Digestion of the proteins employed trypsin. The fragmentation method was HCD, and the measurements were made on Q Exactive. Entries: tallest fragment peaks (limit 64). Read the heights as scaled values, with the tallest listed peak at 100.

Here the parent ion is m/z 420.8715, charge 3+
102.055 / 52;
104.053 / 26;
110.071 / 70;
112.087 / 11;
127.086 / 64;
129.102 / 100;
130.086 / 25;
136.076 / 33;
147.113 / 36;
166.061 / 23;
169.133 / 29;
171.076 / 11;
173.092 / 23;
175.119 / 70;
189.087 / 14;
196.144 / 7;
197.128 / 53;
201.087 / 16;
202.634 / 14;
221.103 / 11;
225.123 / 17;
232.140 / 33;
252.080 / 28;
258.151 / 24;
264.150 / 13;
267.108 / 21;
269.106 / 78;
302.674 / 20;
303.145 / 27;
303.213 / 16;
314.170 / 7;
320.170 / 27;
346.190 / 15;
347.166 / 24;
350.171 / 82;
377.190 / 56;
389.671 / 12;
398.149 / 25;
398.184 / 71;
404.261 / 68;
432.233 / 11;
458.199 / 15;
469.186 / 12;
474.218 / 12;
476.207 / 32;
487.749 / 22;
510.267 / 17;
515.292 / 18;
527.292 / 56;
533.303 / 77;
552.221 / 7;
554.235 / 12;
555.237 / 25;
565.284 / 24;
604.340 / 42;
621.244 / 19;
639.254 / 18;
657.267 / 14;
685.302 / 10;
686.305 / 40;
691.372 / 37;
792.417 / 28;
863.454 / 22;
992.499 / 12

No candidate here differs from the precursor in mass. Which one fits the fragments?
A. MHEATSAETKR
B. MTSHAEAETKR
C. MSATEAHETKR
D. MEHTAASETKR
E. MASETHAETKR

It's A: MHEATSAETKR. Totals of matched b and y ions: 18 for A, 9 for B, 6 for C, 11 for D and 9 for E.

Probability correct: 99%
Ions assigned:
175.119,y1
303.213,y2
404.261,y3
202.634,y3 2+
533.303,y4
604.340,y5
302.674,y5 2+
691.372,y6
346.190,y6 2+
792.417,y7
863.454,y8
432.233,y8 2+
992.499,y9
565.284,y10 2+
377.190,y10 3+
269.106,b2
398.149,b3
469.186,b4
657.267,b6
515.292,y4-H2O
258.151,y4-H2O 2+
487.749,y9-H2O 2+
552.221,b5-H2O
639.254,b6-H2O
102.055,imm E
104.053,imm M
110.071,imm H
112.087,imm R-NH3